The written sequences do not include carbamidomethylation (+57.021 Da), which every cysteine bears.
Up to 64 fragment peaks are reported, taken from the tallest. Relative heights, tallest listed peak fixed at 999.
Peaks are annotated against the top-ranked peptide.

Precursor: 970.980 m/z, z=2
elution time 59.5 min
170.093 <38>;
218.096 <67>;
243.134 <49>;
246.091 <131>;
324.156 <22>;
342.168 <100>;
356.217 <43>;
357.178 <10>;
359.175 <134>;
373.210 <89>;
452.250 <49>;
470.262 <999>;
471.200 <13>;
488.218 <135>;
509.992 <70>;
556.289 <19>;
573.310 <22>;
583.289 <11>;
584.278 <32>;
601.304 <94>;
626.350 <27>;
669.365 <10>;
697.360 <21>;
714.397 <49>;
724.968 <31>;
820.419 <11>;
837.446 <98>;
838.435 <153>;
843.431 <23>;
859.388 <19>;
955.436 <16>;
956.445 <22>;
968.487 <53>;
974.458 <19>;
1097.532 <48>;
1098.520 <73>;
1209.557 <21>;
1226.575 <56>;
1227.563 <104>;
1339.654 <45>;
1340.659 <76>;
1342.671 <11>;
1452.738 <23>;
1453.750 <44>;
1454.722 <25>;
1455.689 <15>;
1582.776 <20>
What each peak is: a2 218.096 | internal LE 243.134 | b2 246.091 | internal PPE 324.156 | internal LEL 356.217 | b3 359.175 | y3 373.210 | y4-18 452.250 | y4 470.262 | b4-17 471.200 | b4 488.218 | a5 573.310 | b5-18 583.289 | b5-17 584.278 | b5 601.304 | y6 626.350 | b6-17 697.360 | b6 714.397 | y8-18 820.419 | y8 838.435 | b7 843.431 | b8-17 955.436 | y10 1098.520 | y11-18 1209.557 | y11 1227.563 | y12 1340.659 | y13 1453.750 | y14 1582.776
Proposed sequence: NMLELLEEMPN[Deamidated]GVPPEK
Estimated confidence: moderate
Competing matches: NMLELLEEMPNGVPPEK as its M+1 isotope (very low)
The 1 Da shift has two readings: isotope or deamidation.

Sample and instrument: The specimen is from Homo sapiens. Cleavage enzyme: trypsin. Fragmentation | HCD.